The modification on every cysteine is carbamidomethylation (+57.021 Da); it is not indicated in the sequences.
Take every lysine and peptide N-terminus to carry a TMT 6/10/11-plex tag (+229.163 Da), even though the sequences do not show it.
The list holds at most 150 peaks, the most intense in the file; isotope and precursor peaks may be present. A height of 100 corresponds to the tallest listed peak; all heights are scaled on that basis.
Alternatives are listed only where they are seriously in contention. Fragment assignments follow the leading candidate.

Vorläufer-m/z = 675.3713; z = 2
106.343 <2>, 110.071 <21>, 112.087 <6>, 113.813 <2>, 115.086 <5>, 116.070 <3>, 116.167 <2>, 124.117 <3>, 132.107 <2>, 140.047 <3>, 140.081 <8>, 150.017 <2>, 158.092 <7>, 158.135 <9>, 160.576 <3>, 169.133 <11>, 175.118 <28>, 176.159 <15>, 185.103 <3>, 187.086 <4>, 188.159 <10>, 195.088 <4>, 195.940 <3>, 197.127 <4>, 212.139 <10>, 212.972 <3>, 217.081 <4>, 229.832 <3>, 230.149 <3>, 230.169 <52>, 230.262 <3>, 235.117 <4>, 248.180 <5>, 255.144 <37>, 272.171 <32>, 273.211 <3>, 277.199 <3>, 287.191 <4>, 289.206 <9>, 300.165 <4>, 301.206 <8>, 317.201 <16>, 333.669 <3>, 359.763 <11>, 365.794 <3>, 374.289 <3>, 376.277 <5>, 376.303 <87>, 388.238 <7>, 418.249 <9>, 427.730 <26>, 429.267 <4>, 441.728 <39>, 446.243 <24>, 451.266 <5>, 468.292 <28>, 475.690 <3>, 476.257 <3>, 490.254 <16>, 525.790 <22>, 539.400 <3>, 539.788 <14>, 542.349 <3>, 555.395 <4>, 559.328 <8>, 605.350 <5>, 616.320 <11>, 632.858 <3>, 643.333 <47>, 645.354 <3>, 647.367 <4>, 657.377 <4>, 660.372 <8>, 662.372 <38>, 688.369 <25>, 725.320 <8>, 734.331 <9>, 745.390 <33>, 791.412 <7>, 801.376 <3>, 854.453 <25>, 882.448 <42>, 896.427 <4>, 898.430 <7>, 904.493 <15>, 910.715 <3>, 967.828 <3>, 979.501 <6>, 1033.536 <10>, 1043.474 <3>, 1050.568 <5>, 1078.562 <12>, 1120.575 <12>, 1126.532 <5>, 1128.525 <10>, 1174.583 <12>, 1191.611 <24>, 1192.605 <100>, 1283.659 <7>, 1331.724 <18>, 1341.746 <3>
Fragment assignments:
- 175.12: y1
- 272.17: y2
- 468.29: y4
- 605.35: y5
- 662.37: y6
- 791.41: y7
- 904.49: y8
- 1033.54: y9
- 317.20: b1
- 446.24: b2
- 559.33: b3
- 688.37: b4
- 745.39: b5
- 882.45: b6
- 441.73: b6++
- 979.50: b7
- 490.25: b7++
- 1078.56: b8
- 539.79: b8++
- 158.09: y1-NH3
- 255.14: y2-NH3
- 451.27: y4-NH3
- 289.21: a1
- 418.25: a2
- 660.37: a4
- 854.45: a6
- 1050.57: a8
- 110.07: imm H
- 112.09: imm R-NH3
- 230.17: tag ion
Likeliest peptide: SELEGHPVPR [0.99]
Modifications: only the fixed ones; Elemental formula: C56[13C]4H97N16[15N]O18; Calculated mass: 1348.7302 Da; Mass error: -1.6 ppm; Intensity explained: 47%; Bonds covered: 9 of 9; Order not shown by the fragments: none

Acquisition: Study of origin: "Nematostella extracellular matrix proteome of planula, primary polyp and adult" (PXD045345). In terms of species, the sample is from Nematostella vectensis. Sample details: material: decellularized mesoglea (extracellular matrix). The enzyme used for digestion was trypsin. Instrument for these spectra: Q Exactive.